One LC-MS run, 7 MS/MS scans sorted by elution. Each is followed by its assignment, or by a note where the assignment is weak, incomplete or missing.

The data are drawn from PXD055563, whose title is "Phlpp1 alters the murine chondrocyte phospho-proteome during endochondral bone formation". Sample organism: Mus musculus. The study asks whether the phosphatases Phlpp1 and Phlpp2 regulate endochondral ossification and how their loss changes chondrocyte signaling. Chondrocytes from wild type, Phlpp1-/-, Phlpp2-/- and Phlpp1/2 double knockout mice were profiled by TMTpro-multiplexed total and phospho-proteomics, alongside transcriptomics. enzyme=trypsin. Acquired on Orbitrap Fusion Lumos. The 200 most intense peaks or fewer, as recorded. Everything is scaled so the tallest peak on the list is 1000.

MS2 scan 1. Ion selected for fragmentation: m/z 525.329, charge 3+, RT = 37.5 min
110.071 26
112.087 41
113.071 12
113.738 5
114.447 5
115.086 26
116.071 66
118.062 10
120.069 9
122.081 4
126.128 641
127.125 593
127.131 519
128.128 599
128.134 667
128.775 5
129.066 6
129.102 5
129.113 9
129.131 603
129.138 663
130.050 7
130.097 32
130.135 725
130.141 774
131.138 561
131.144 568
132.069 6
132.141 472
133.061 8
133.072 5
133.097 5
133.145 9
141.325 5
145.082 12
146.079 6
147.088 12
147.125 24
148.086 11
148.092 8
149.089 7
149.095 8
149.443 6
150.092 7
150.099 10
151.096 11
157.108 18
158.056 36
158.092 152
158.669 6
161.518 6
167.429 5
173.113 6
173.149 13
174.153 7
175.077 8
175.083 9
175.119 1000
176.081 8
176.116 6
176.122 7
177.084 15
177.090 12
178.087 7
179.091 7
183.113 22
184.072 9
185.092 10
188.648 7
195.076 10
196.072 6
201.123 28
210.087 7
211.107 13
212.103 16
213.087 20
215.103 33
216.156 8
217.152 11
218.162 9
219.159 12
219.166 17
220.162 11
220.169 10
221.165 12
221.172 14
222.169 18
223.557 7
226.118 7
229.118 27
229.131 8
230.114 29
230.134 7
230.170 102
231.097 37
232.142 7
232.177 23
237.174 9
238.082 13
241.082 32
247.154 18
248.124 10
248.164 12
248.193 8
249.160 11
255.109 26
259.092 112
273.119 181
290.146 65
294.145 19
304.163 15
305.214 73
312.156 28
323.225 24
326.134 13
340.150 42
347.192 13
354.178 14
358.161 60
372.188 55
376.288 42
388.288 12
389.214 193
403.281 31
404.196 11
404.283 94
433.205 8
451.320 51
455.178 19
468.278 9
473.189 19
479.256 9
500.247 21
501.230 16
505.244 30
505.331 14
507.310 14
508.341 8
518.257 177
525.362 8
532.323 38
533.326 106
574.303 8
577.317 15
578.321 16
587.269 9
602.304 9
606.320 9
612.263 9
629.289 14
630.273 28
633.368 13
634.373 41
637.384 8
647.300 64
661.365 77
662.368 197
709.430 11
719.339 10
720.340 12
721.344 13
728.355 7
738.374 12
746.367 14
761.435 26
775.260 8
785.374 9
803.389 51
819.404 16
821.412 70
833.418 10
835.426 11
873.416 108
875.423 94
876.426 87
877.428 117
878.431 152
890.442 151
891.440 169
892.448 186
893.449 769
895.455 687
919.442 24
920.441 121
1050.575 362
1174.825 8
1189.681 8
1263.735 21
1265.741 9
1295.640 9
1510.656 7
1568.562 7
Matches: no reliable match

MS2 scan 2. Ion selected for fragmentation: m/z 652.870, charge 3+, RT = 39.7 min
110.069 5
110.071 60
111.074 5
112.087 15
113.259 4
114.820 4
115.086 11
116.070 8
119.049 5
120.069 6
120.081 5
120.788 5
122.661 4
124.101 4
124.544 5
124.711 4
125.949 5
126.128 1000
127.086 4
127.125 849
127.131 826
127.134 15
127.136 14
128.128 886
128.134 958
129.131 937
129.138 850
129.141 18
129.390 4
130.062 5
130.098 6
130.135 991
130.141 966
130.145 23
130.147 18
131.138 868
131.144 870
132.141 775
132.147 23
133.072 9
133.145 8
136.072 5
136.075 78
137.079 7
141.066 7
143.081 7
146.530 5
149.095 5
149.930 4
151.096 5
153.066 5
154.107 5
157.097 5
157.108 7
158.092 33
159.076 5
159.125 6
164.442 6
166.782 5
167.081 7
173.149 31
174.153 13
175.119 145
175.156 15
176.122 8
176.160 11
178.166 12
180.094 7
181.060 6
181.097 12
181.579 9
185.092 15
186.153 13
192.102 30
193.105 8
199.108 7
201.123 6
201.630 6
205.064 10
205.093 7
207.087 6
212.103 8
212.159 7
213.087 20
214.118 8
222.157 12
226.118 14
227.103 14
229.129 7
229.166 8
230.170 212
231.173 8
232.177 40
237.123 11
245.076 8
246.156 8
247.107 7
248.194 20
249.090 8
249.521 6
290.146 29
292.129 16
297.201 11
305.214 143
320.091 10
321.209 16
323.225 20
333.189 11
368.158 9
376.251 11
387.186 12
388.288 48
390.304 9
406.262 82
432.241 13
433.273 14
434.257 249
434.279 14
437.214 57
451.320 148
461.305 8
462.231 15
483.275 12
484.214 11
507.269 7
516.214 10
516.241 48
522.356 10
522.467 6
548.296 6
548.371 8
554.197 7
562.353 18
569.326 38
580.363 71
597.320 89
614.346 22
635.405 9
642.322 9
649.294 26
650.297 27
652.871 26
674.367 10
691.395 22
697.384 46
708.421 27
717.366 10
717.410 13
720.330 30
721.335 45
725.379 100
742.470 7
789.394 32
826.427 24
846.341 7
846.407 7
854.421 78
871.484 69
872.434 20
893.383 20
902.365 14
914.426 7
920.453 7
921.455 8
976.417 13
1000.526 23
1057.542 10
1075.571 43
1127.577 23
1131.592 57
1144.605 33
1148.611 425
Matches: none found

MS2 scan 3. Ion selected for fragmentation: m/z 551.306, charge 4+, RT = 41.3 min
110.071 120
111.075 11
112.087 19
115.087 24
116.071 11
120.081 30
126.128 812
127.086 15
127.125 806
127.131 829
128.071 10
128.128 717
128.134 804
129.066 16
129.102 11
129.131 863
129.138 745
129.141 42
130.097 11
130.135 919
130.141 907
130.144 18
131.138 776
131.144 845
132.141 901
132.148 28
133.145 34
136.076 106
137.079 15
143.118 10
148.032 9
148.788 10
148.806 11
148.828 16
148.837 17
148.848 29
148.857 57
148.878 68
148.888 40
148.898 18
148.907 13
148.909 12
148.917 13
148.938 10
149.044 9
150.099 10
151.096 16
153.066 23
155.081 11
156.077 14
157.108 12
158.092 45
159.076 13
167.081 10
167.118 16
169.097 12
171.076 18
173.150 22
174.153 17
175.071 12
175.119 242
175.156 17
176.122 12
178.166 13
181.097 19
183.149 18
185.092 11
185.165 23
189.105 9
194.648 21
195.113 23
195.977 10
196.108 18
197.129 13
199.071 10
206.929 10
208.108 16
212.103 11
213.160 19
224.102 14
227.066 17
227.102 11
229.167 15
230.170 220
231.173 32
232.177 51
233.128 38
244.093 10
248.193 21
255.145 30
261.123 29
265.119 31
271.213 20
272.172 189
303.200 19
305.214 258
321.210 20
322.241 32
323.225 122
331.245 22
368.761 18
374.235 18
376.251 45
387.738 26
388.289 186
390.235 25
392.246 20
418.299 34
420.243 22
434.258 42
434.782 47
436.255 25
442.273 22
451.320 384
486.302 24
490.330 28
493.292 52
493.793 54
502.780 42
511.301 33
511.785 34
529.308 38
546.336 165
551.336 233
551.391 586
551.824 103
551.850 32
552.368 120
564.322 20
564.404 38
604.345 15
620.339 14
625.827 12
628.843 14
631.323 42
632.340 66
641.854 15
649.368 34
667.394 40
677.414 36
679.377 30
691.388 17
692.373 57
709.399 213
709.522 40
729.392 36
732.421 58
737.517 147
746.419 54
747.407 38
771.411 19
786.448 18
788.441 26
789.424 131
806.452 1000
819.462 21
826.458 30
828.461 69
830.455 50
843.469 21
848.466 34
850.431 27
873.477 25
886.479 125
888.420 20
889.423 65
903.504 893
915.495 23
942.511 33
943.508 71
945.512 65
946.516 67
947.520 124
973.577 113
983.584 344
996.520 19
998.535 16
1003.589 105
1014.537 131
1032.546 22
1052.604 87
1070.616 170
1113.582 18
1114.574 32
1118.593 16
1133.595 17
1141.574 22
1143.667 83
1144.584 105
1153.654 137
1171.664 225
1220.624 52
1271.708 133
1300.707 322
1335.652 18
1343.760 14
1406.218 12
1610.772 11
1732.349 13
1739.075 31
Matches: no confident match

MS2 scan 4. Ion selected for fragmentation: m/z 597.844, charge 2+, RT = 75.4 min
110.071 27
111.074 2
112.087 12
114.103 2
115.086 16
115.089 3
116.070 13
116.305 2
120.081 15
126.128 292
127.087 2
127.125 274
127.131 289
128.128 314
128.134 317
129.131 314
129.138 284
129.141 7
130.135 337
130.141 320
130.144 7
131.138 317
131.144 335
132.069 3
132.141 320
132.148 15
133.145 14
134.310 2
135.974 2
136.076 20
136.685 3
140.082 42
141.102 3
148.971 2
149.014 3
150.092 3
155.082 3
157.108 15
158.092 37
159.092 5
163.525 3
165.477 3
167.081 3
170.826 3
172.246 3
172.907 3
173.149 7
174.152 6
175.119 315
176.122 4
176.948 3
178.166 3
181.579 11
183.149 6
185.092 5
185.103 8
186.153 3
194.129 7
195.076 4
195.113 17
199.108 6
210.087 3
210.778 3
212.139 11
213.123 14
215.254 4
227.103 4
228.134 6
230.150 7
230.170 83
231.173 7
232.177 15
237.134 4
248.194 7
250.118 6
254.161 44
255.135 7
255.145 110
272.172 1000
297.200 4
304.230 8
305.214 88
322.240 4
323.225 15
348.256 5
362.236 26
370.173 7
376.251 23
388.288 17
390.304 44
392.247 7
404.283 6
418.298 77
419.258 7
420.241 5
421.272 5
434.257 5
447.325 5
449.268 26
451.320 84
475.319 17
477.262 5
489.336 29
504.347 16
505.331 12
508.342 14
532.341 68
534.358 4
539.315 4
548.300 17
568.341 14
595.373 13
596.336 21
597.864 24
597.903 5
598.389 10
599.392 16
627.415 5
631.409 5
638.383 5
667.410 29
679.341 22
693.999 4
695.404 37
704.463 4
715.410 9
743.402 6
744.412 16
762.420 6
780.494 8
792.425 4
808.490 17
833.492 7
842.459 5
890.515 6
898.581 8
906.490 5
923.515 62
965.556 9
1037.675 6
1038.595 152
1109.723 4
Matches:
- [+304.2071]-LNYLDPR - 80%
Peak annotations: 175.119: y1, 272.172: y2, 418.298: b1, 532.341: b2, 695.404: b3, 808.490: b4, 923.515: b5, 157.108: y1-18, 158.092: y1-17, 254.161: y2-18, 255.145: y2-17, 370.173: y3-17, 906.490: b5-17, 390.304: a1, 504.347: a2, 667.410: a3, 780.494: a4, 112.087: immonium R-17, 136.076: immonium Y, 305.214: tag ion, 126.128: reporter, 127.125: reporter, 127.131: reporter, 128.128: reporter, 128.134: reporter, 129.131: reporter, 129.138: reporter, 129.141: reporter, 130.135: reporter, 130.141: reporter, 130.144: reporter, 131.138: reporter, 131.144: reporter, 132.141: reporter, 132.148: reporter, 133.145: reporter, 176.122: y1 13C

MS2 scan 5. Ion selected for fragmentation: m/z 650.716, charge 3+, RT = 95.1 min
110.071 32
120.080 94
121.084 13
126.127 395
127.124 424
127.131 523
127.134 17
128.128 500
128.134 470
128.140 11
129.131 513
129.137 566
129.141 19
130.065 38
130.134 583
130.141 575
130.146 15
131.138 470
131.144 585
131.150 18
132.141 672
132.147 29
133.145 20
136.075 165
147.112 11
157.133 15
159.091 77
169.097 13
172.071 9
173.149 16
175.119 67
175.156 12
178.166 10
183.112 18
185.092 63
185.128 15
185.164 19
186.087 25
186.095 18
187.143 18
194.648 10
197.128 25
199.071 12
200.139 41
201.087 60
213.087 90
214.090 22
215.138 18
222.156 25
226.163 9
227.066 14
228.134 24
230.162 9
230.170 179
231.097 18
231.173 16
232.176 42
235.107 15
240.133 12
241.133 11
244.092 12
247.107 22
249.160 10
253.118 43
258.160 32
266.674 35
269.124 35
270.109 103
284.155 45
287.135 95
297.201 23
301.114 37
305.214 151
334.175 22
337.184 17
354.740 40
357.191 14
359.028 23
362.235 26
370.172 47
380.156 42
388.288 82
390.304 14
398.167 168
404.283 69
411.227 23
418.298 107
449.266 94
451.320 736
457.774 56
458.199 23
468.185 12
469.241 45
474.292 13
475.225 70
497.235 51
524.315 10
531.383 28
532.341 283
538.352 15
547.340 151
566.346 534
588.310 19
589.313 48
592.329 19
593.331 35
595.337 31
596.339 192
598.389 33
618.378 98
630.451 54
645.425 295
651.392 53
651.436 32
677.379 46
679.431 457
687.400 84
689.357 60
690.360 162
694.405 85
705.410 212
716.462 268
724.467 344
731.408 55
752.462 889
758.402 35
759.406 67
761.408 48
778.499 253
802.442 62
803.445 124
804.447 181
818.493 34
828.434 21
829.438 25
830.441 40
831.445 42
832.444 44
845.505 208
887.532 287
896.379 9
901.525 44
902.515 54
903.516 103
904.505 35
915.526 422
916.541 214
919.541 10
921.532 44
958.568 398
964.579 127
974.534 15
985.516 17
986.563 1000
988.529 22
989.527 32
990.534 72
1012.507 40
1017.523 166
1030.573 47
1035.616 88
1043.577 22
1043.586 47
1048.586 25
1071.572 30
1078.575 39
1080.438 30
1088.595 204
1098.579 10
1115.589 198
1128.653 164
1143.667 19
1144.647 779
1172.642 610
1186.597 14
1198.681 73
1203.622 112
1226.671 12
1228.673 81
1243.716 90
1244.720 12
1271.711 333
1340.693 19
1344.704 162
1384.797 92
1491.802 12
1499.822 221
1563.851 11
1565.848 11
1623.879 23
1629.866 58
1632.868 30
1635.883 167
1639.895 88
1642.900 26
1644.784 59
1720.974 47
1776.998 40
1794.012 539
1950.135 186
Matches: unassigned

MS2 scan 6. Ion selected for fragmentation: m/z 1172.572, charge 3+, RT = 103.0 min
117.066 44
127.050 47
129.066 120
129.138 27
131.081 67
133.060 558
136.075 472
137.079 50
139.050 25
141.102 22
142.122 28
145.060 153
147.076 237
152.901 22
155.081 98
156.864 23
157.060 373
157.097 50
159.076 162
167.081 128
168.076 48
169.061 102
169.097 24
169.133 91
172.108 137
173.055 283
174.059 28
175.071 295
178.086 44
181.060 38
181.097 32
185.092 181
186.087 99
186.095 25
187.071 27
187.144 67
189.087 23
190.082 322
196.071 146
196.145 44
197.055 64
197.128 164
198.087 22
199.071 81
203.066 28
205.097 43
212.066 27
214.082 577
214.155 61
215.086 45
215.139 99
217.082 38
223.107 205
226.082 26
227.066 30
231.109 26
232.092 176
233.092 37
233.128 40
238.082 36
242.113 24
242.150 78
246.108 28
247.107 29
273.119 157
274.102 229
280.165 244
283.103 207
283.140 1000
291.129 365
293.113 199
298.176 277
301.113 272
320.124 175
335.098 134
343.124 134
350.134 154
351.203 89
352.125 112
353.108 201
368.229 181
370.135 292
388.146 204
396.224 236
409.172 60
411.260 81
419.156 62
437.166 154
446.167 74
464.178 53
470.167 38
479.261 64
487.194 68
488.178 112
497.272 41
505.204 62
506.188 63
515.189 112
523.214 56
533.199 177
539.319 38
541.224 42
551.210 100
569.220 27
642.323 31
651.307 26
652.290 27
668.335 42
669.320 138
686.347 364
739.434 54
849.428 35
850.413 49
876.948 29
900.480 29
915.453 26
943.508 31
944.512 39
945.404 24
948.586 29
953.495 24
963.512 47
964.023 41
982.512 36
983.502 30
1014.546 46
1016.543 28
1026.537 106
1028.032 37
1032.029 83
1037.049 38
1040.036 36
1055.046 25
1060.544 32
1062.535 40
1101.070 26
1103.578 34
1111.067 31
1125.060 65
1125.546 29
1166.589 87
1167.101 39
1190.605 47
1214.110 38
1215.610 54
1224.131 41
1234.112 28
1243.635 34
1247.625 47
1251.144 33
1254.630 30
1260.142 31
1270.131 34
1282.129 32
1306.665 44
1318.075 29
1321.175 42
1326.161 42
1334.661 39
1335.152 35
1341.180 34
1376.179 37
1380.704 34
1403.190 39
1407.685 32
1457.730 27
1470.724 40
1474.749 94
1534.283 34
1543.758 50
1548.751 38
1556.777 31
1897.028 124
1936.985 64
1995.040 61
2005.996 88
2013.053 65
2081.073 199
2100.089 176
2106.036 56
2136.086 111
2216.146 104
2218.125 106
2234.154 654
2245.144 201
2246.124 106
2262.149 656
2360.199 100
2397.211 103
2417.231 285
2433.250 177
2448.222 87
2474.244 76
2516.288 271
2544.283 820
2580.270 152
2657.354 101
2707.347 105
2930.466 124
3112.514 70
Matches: unknown

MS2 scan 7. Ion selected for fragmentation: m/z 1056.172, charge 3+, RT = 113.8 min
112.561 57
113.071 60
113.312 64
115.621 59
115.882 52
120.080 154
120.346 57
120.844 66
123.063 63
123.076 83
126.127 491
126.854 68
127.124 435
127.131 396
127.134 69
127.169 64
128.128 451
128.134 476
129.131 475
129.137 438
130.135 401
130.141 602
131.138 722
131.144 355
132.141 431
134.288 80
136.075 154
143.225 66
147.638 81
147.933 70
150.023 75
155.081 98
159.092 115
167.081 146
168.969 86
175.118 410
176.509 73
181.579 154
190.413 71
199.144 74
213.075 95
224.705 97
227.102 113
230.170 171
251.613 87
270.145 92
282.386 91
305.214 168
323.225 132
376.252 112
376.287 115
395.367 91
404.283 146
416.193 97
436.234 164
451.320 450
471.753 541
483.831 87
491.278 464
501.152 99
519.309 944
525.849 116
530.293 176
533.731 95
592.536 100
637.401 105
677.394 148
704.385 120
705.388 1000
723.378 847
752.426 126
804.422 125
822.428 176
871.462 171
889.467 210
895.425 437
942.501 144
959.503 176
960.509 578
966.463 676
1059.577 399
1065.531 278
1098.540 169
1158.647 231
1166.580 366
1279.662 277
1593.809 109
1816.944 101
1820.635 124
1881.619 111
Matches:
- [+304.2071]-ADPFSFEGPEIVDC[+57.0215]DGC[+57.0215]TIDWK[+304.2071] - 90%
Monoisotopic mass: 3165.4920 Da
Residues the ladder does not order: P3-S5, F6-E7, G8-V12, D13-I19
Peak annotations: 451.320: y1, 637.401: y2, 752.426: y3, 376.252: b1, 491.278: b2, 822.428: b5, 1098.540: b7, 1593.809: b12, 1166.580: y7-17, 804.422: b5-18, 120.080: immonium F, 159.092: immonium W, 305.214: tag ion, 126.127: reporter, 127.124: reporter, 127.131: reporter, 127.134: reporter, 128.128: reporter, 128.134: reporter, 129.131: reporter, 129.137: reporter, 130.135: reporter, 130.141: reporter, 131.138: reporter, 131.144: reporter, 132.141: reporter